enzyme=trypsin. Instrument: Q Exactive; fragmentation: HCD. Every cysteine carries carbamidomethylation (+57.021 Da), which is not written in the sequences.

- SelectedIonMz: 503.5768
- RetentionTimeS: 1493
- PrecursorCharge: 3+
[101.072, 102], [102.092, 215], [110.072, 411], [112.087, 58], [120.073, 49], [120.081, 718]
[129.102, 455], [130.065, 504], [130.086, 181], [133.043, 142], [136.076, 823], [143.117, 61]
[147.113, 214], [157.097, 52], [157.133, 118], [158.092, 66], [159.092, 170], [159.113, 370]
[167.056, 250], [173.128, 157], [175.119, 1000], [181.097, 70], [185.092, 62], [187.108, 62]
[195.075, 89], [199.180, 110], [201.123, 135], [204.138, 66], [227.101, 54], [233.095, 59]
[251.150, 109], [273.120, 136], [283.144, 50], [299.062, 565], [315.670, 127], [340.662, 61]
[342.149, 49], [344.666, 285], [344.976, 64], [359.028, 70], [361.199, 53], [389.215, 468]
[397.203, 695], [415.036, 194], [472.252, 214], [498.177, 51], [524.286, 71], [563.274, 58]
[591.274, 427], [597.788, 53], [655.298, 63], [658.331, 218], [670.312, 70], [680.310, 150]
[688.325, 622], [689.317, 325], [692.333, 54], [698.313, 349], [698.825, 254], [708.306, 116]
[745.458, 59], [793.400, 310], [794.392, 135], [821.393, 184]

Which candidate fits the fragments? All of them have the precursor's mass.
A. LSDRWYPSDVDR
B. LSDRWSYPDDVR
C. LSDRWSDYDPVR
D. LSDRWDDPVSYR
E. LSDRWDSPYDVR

Selected: A, LSDRWYPSDVDR. Ion matches (b and y): 10 for A, 6 for B, 5 for C, 6 for D and 6 for E.

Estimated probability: 0.99
Explained peaks: 175.12 y_1+ | 136.08 imm. Y | 688.33 y_6+ | 389.22 y_3+ | 591.27 y_5+ | 698.31 y_11++ | 689.32 y_11-H2O++ | 793.40 a_6+ | 344.67 y_6++ | 658.33 b_5+ | 472.25 b_4+ | 821.39 b_6+ | 159.09 imm. W | 173.13 a_2+ | 273.12 y_2-NH3+ | 201.12 b_2+ | 670.31 y_6-H2O+ | 158.09 y_1-NH3+ | 185.09 int(PS) | 112.09 imm. R-NH3 | 157.10 int(PS-CO)